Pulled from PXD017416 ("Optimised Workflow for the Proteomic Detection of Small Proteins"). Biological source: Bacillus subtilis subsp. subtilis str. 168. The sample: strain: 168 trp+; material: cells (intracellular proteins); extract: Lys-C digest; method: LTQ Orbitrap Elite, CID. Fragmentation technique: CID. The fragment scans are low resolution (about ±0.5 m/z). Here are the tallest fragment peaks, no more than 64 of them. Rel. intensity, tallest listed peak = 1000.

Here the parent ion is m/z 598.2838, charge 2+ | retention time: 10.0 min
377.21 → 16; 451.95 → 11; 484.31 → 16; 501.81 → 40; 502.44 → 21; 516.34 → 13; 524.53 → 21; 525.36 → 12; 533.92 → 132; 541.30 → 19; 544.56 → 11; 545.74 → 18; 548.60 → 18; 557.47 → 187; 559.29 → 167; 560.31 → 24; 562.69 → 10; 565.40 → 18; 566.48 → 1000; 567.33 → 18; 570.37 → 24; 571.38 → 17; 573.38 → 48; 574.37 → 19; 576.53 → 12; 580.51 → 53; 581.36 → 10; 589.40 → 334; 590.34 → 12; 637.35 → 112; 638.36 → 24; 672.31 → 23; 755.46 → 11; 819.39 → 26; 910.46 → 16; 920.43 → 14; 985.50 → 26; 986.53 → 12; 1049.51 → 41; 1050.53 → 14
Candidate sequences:
  ERSADLM(+15.99)TEK: 99%
PTMs: oxidation on M7 | Calculated monoisotopic mass: 1194.5551 Da | Precursor error: -1.7 ppm | Bonds covered: 4 of 9 | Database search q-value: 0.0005 | Source protein: Large ribosomal subunit protein uL23 (rplW, P42924) | Residues: 15-24 | Protein's organism: Bacillus subtilis | Observed mass: 1194.553 Da | Residues the ladder does not order: R2-D5, T8-K10
What each peak is:
533.92 → y9^2
559.29 → b5
560.31 → b5 isotope
589.40 → precursor-H2O^2
637.35 → y5
638.36 → y5 isotope
672.31 → b6
819.39 → b7